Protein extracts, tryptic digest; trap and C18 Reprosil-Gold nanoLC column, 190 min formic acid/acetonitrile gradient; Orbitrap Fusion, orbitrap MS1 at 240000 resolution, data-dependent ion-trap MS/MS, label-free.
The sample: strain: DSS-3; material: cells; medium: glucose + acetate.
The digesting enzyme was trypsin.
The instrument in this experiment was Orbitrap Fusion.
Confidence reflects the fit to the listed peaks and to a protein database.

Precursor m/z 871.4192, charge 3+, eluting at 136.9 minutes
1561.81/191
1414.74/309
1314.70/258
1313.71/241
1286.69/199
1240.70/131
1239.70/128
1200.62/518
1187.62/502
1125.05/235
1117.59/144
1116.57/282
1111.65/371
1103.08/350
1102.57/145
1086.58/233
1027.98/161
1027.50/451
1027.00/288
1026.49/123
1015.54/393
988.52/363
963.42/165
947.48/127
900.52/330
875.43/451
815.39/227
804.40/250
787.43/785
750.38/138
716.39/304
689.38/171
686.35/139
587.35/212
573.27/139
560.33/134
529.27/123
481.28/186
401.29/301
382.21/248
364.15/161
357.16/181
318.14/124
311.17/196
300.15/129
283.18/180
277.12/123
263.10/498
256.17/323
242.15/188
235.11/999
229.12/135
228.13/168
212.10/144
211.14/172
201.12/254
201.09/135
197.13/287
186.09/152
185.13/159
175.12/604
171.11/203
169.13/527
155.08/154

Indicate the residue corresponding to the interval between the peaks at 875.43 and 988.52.
Observed difference: 113.09. Matching residue: leucine or isoleucine (L/I). Residue mass: 113.08.

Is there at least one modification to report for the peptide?
Yes, specifically carbamidomethylation on C6.

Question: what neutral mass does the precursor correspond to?
Result 2611.236 Da; calc: (m/z − 1.00728) × 3.

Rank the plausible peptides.
DFTPVC[Carbamidomethyl]TTEFGAVAQLADEWAKR [0.99]

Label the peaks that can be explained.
{"175.12": "y(1)", "228.13": "internal-GAV", "235.11": "a(2)", "242.15": "internal-AVA", "263.10": "b(2)", "300.15": "internal-LAD", "357.16": "internal-PVC[Carbamidomethyl]", "364.15": "b(3)", "560.33": "y(4)", "750.38": "y(20)^3+", "804.40": "y(6)", "875.43": "y(7)", "988.52": "y(8)", "1027.00": "y(18)^2+", "1027.50": "y(18)^2+ isotope", "1116.57": "y(9)", "1125.05": "y(20)^2+", "1187.62": "y(10)", "1286.69": "y(11)", "1414.74": "y(13)", "1561.81": "y(14)"}
Probable co-eluting peptide: AAIMEGLEPGGVAVLNADIAEADILR (3+, m/z 870.13): b(3) 256.17, y(3) 401.29, b(6) 573.27, y(5) 587.35, b(7) 686.35, y(6) 716.39, y(7) 787.43, y(8) 900.52, y(9) 1015.54, b(11) 1026.49, y(10) 1086.58, y(11) 1200.62, y(12) 1313.71